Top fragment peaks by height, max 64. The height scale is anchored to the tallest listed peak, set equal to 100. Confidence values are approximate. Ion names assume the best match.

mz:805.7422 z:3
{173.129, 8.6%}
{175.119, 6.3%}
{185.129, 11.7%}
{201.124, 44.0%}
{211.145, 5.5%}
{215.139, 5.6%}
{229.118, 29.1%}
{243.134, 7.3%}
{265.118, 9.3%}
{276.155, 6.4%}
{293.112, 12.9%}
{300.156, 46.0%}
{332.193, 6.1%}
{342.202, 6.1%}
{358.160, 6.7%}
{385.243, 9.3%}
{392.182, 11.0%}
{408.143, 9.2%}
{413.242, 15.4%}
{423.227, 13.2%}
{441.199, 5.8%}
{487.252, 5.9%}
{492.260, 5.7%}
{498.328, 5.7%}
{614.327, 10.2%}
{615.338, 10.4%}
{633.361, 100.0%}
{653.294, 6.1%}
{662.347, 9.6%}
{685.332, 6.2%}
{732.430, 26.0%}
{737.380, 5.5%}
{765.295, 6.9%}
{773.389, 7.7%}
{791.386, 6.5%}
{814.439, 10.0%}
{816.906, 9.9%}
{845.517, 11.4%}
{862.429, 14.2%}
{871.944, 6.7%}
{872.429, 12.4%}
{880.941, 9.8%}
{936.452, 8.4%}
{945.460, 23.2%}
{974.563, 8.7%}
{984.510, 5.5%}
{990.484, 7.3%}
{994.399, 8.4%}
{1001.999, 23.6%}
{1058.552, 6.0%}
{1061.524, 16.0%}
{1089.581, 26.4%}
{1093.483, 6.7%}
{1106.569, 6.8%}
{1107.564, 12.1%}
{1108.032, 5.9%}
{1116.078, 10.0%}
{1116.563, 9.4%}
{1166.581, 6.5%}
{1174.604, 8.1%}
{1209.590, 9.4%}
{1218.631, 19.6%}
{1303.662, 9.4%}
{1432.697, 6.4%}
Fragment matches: 332.193 y3 +QGK | 662.347 y6 +SKD | 791.386 y7 +E | 862.429 y8 +A | 990.484 y9 +Q | 1061.524 y10 +A | 1174.604 y11 +L | 1303.662 y12 +E | 1432.697 y13 +E | 773.389 y14^2 +L | 816.906 y15^2 +S | 880.941 y16^2 +Q | 945.460 y17^2 +E | 1001.999 y18^2 +L | 1058.552 y19^2 +L | 185.129 b2 +LA | 300.156 b3 +D | 413.242 b4 +L | 1106.569 b20^2 | 871.944 y16-H2O^2 | 872.429 y16-NH3^2 | 936.452 y17-H2O^2 | 385.243 a4 | 342.202 int DLL
Shortlist:
#1 LADLLEQSLEELAQAESKDQGK - 0.90
Modified residues: none
Theoretical neutral mass: 2414.2177 Da
Precursor mass error: -5.3 ppm
Intensity explained: 36%
Bond coverage: 17 of 21
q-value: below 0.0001
Taxon: Bos taurus

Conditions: The sample was obtained from Bos taurus. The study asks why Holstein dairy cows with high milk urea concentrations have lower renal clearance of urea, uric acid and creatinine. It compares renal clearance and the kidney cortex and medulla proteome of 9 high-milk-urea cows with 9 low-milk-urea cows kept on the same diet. Experimental condition: strain: German Holstein; material: kidney cortex and medulla; medium: total mixed ration, 15% crude protein. Digestion of the proteins employed trypsin. Source instrument: Q Exactive HF.